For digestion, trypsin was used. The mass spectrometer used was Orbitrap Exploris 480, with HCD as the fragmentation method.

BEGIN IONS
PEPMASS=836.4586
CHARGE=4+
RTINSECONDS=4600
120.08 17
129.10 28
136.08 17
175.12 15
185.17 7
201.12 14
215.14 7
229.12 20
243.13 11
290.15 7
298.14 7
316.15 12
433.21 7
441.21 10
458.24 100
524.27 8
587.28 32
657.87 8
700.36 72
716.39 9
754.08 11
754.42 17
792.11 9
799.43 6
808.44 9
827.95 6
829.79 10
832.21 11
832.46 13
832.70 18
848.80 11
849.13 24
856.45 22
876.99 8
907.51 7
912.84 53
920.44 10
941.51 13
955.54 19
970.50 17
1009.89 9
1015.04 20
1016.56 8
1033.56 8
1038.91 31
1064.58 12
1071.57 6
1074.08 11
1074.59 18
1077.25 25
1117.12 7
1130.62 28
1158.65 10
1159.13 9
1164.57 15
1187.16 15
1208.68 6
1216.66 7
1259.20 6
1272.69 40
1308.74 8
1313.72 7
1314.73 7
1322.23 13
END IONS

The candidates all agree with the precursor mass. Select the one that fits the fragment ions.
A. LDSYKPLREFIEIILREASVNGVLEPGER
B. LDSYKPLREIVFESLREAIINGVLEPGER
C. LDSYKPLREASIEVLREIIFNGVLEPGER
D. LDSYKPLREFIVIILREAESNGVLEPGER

B = LDSYKPLREIVFESLREAIINGVLEPGER. Matched b and y ions stand at 19 for A, 29 for B, 19 for C and 20 for D.

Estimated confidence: firm, 99%
Fragment annotation:
175.12 y1
458.24 y4
587.28 y5
700.36 y6
799.43 y7
856.45 y8
970.50 y9
876.99 y16^2+
941.51 y17^2+
1015.04 y18^2+
1064.58 y19^2+
912.84 y24^3+
955.54 y25^3+
1009.89 y26^3+
1038.91 y27^3+
1077.25 y28^3+
229.12 b2
316.15 b3
1314.73 b11
657.87 b11^2+
1074.08 b18^2+
716.39 b18^3+
1130.62 b19^2+
754.08 b19^3+
1187.16 b20^2+
829.79 b21^3+
1272.69 b22^2+
848.80 b22^3+
1322.23 b23^2+
441.21 y4-17
298.14 b3-18
1313.72 b23-17^2+
201.12 a2
832.21 precursor-17^4+
215.14 int. EI-28
243.13 int. EI
120.08 Imm-F
136.08 Imm-Y
754.42 b19^3+ M+1
832.46 precursor-17^4+ M+1
832.70 precursor-17^4+ M+2
849.13 b22^3+ M+1
1074.59 b18^2+ M+1